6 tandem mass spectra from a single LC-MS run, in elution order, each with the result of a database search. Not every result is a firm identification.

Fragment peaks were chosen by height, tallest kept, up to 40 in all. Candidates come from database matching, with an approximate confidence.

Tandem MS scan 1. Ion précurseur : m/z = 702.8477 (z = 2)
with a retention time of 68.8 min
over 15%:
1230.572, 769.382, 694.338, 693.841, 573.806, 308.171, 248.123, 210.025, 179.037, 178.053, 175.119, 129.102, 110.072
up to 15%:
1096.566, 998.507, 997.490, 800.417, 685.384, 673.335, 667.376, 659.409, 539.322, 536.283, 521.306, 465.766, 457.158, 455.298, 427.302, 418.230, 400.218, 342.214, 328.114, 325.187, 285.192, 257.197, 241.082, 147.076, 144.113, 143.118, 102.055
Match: [Acetyl]-SESELGRKWDR
Match probability: 0.90
Modifications: acetylation on the N-terminus; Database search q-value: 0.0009
Interpreted peaks: y1+ 175.119 | y7++ 465.766 | y9++ 573.806 | b10+ 1230.572 | y6-NH3+ 800.417 | y6-H2O++ 400.218 | b2-H2O+ 241.082 | b3-H2O+ 328.114 | b4-H2O+ 457.158 | a1+ 102.055 | precursor-H2O++ 693.841 | precursor-NH3++ 694.338

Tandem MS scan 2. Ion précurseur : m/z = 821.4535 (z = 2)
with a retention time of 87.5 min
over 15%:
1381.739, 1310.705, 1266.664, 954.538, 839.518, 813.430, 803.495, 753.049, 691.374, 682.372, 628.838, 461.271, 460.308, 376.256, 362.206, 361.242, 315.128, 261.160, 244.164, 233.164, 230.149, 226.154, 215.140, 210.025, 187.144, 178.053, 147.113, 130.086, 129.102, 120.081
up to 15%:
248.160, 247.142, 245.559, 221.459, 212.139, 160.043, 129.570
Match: FIADQLDHLNVTKK
Match probability: 0.90
Modifications: none; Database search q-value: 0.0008; Protein match: Large ribosomal subunit protein mL63 (MRPL57, Q9BQC6)
Interpreted peaks: y1+ 147.113 | y3+ 376.256 | y7+ 839.518 | y8+ 954.538 | y11+ 1310.705 | y12+ 1381.739 | y12++ 691.374 | b2+ 261.160 | y1-H2O+ 129.102 | y1-NH3+ 130.086 | y12-H2O++ 682.372 | a2+ 233.164 | internal ADQ 315.128 | imm F 120.081

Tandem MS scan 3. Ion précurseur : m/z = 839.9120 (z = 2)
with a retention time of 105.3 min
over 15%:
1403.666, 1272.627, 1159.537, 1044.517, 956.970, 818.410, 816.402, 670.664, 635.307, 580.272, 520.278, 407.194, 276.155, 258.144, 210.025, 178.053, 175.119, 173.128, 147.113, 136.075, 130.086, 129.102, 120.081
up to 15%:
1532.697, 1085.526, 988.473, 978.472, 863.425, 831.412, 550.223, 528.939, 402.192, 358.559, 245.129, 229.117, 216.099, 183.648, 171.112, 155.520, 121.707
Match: TVRQAEMLDDLMEK
Match probability: 0.90
Modifications: none; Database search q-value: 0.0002
Interpreted peaks: y1+ 147.113 | y2+ 276.155 | y3+ 407.194 | y4+ 520.278 | y5+ 635.307 | y7+ 863.425 | b7+ 816.402 | b9+ 1044.517 | b10+ 1159.537 | b10++ 580.272 | b11+ 1272.627 | b12+ 1403.666 | b13+ 1532.697 | y1-H2O+ 129.102 | y1-NH3+ 130.086 | y2-H2O+ 258.144 | a2+ 173.128 | internal LD 229.117

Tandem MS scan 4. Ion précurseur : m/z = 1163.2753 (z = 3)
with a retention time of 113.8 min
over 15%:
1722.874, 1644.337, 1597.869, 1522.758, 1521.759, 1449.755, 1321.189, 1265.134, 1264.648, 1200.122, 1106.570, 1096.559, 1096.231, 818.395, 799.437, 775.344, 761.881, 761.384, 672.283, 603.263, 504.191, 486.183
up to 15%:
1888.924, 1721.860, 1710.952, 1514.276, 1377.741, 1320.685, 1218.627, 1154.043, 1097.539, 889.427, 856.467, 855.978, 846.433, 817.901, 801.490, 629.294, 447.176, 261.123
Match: AKVYEGSILEADC[Carbamidomethyl]DILIPAASEKQLTKSNAPR
Match probability: 0.60
Other candidates: something else - 0.40
Interpreted peaks: y15+ 1597.869 | y15++ 799.437 | y16+ 1710.952 | y16++ 855.978 | y24++ 1320.685 | b16++ 889.427

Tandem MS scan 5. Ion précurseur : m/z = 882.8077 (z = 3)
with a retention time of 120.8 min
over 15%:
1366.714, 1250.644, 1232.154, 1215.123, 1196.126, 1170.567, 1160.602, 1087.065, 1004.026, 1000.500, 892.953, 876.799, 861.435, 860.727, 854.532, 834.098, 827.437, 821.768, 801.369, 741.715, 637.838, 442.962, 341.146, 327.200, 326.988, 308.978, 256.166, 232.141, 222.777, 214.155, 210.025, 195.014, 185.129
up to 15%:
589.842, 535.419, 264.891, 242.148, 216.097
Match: LAAAFAVSRLEQDEYALRSHSLAK
Match probability: 0.90
Modifications: none; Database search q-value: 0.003; Protein match: Trifunctional enzyme subunit beta, mitochondrial (HADHB, P55084)
Interpreted peaks: y11++ 637.838 | y19++ 1087.065 | y20++ 1160.602 | y21++ 1196.126 | b2+ 185.129 | b3+ 256.166 | b4+ 327.200 | b22++ 1215.123 | b23++ 1250.644 | precursor-H2O+++ 876.799

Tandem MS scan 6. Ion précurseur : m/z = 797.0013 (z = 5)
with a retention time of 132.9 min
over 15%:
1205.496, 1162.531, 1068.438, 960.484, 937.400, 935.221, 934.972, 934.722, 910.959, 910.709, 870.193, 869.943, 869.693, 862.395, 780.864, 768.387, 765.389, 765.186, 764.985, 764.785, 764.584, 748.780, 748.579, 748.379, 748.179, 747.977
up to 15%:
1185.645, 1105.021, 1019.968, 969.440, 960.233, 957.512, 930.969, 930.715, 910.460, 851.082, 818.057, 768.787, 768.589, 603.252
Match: GSTPYGGVKLEDLIVKDGLTDVYNKIHMGSC[Carbamidomethyl]AENTAK
Match probability: 0.90
Modifications: carbamidomethylation on C31; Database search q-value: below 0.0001; Protein match: Acetyl-CoA acetyltransferase, mitochondrial (ACAT1, P24752)
Interpreted peaks: y9+ 937.400 | y10+ 1068.438 | y11+ 1205.496 | y11++ 603.252 | y14++ 780.864 | y15++ 862.395 | y17++ 969.440 | y18++ 1019.968 | y20++ 1105.021 | y21++ 1162.531 | y22+++ 818.057 | y23+++ 851.082 | y34^5 747.977 | y34^5 M+1 748.179 | y34^5 M+2 748.379 | y34^5 M+3 748.579

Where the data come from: The study covers Homo sapiens and Mus musculus. The peptides come from proteins digested with trypsin. Data acquired on Q Exactive.